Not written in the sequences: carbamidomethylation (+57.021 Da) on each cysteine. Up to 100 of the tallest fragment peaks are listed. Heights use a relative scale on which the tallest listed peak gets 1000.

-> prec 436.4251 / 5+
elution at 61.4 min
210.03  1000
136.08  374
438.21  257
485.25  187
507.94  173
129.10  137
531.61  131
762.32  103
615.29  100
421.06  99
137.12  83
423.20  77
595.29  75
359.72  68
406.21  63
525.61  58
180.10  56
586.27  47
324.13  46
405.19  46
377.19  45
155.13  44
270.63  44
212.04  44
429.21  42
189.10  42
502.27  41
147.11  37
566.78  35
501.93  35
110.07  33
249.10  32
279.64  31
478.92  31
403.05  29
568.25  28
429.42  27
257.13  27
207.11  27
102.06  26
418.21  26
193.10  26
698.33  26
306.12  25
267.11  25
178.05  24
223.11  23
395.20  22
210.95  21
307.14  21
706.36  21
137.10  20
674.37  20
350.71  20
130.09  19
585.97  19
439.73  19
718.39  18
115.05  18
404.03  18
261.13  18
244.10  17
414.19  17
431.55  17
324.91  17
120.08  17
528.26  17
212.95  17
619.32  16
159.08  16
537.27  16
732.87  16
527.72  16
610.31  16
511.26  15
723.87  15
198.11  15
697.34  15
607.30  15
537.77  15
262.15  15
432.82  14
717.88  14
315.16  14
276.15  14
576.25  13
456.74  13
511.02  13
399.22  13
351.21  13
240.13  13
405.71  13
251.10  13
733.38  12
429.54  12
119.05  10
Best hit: EHGVYASSKEEKDWKKEK
Assignment confidence: 99%
Modified residues: none; Molecular formula: C96H148N26O32; Calculated monoisotopic mass: 2177.0753 Da; Mass error: +6.3 ppm; Protein's organism: Homo sapiens; Measured neutral mass: 2177.089 Da; Order not fixed by the main ion series: E1-H2, K9-D13, W14-K16
Explained peaks: 147.11 -> y1, 276.15 -> y2, 359.72 -> y5^2+, 674.37 -> y10^2+, 717.88 -> y11^2+, 478.92 -> y11^3+, 507.94 -> y12^3+, 531.61 -> y13^3+, 585.97 -> y14^3+, 267.11 -> b2, 324.13 -> b3, 423.20 -> b4, 586.27 -> b5, 129.10 -> y1-18, 130.09 -> y1-17, 350.71 -> y5-18^2+, 249.10 -> b2-18, 306.12 -> b3-18, 405.19 -> b4-18, 568.25 -> b5-18, 102.06 -> a1, 395.20 -> a4, 432.82 -> prec-18^5+, 110.07 -> H immonium, 136.08 -> Y immonium

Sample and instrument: Sample organism: Homo sapiens. The digest was prepared with trypsin. Method used for fragmentation: HCD.